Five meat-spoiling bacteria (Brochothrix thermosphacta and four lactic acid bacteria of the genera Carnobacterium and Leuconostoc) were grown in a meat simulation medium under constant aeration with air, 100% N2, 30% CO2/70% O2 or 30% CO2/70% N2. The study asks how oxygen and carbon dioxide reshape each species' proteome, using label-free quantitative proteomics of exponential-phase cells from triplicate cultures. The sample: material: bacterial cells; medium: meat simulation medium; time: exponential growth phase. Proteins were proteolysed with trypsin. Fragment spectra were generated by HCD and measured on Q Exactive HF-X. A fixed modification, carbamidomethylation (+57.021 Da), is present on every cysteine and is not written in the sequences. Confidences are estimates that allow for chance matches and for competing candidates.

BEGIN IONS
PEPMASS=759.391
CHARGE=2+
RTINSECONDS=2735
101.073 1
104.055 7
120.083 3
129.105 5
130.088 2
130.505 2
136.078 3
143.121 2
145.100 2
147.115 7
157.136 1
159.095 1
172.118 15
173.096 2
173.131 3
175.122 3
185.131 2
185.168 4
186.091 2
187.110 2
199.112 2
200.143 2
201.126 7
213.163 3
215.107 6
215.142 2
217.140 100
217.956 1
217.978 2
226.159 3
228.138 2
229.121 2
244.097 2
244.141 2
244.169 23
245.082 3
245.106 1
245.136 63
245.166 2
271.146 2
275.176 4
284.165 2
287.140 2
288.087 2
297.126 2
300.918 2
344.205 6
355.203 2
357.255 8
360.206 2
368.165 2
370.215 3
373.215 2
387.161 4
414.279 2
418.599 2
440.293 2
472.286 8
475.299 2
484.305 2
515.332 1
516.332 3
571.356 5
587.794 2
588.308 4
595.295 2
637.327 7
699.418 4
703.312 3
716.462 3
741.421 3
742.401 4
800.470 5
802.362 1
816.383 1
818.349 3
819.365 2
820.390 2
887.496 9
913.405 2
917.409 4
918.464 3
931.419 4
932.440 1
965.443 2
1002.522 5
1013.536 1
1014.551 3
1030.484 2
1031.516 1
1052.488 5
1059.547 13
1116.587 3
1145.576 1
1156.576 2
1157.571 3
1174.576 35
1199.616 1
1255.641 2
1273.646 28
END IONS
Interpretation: MIVN[Deamidated]GDSTQVDLPK (confidence 99%)
PTMs: deamidation on N4 | Monoisotopic mass: 1516.7443 Da | Intensity explained: 71% | Backbone bonds with an ion: 12 of 13 | Stretches of unproven order: M1-I2
Interpreted peaks: 217.140 (a2), 245.136 (b2), 1174.576 (y11), 1273.646 (y12), 244.169 (y2), 1059.547 (y10), 887.496 (y8), 472.286 (y4), 357.255 (y3), 104.055 (immonium M), 201.126 (DL-CO internal), 147.115 (y1), 637.327 (y12++), 344.205 (b3), 215.107 (VN[Deamidated] internal), 1002.522 (y9), 129.105 (y1-H2O), 571.356 (y5), 800.470 (y7), 185.168 (IV-CO internal), 699.418 (y6), 226.159 (y2-H2O), 213.163 (IV internal), 1157.571 (y11-H2O 13C), 819.365 (b8), 1255.641 (y12-H2O), 130.088 (y1-NH3), 288.087 (N[Deamidated]GD internal), 1156.576 (y11-H2O), 187.110 (VN[Deamidated]-CO internal), 228.138 (QV internal), 587.794 (y11++), 200.143 (QV-CO internal), 229.121 (DL internal), 101.073 (immonium Q)